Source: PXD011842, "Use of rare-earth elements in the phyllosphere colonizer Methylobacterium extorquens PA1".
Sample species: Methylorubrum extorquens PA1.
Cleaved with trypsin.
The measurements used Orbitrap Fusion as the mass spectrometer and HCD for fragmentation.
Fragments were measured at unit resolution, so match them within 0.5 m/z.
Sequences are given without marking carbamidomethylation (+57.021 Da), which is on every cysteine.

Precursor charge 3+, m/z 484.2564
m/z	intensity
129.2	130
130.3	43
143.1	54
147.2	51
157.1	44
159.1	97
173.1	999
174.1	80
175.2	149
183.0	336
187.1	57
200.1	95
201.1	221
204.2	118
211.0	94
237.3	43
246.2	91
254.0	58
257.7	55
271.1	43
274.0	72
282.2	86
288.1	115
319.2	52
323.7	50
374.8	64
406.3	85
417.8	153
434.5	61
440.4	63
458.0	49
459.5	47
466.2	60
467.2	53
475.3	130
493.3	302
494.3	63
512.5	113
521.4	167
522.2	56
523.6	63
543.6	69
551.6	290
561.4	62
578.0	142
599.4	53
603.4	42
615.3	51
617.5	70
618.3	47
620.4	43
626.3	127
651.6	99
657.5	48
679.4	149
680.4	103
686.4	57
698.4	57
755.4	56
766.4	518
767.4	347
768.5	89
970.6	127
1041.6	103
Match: AQPIATNGHTVWR
Reliability: high
Other contenders: none
Modified residues: none
Elemental formula: C64H99N21O18
Calculated monoisotopic mass: 1449.7477 Da
Precursor error: -0.2 ppm
Backbone bonds with an ion: 8 of 12
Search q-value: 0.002
Protein's organism: Methylorubrum extorquens
Neutral mass: 1449.747 Da
Order taken from the database: A1-Q2, T6-N7, T10-W12
Peak annotations: 157.1 [y1-H2O+]; 159.1 [imm(W)]; 175.2 [y1+]; 183.0 [b2-NH3+]; 200.1 [b2+]; 512.5 [y9-H2O++]; 521.4 [y9++]; 561.4 [y4+]; 578.0 [y10++]; 626.3 [y11++]; 698.4 [y5+]; 755.4 [y6+]; 970.6 [y8+]; 1041.6 [y9+]